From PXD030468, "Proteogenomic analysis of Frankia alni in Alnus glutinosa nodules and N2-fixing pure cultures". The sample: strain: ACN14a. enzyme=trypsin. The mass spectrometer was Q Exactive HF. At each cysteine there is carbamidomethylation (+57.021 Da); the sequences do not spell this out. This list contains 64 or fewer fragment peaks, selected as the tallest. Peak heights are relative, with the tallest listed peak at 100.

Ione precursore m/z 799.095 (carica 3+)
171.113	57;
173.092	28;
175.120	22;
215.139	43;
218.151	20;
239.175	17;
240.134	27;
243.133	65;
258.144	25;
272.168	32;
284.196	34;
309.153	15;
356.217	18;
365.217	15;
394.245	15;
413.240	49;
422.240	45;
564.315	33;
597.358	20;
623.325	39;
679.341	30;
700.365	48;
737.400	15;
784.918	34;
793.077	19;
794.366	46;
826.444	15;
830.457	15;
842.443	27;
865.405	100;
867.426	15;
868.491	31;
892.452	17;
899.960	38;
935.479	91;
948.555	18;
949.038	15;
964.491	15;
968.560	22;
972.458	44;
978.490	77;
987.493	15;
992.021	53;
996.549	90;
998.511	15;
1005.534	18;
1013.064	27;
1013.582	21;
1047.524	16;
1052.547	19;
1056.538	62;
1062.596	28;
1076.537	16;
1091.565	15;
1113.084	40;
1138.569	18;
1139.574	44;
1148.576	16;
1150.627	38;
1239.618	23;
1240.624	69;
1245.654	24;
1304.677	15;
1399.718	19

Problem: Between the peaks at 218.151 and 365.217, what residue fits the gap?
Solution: For a gap of 147.066, the match is phenylalanine (F), with residue mass 147.068.

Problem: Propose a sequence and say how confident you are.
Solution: AVIELADRQPGPGLLADDAAGFAK (prob. 0.99)

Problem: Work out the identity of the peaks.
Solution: b(2) (171.11), internal IE-CO (215.14), y(2) (218.15), internal IE (243.13), b(3) (284.20), internal PGPG (309.15), internal IEL (356.22), y(3) (365.22), b(4) (413.24), y(4) (422.24), y(6) (564.32), b(6) (597.36), y(13)++ (623.33), y(7) (679.34), y(15)++ (700.37), precursor-H2O+++ (793.08), y(8) (794.37), y(17)++ (842.44), y(9) (865.41), b(8) (868.49), y(18)++ (899.96), y(19)++ (935.48), y(10) (978.49), y(20)++ (992.02), b(9) (996.55), y(21)-H2O++ (1047.52), y(21)++ (1056.54), y(11) (1091.57), y(22)++ (1113.08), b(11) (1150.63), y(13) (1245.65), y(15) (1399.72)

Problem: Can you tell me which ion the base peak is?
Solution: m/z 865.405 is assigned as y(9), that is, the last 9 residues (ADDAAGFAK), charge 1+.

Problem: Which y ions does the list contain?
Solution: y2, y3, y4, y6, y7, y8, y9, y10, y11, y13, y15, y17, y18, y19, y20, y21 and y22.

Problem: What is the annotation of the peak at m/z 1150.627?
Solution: That's b(11) at m/z 1150.627, in other words the first 11 residues (AVIELADRQPG), charge 1+.

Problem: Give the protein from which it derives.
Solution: glycogen phosphorylase (glgP, Q0RDG0), residues 422 to 445.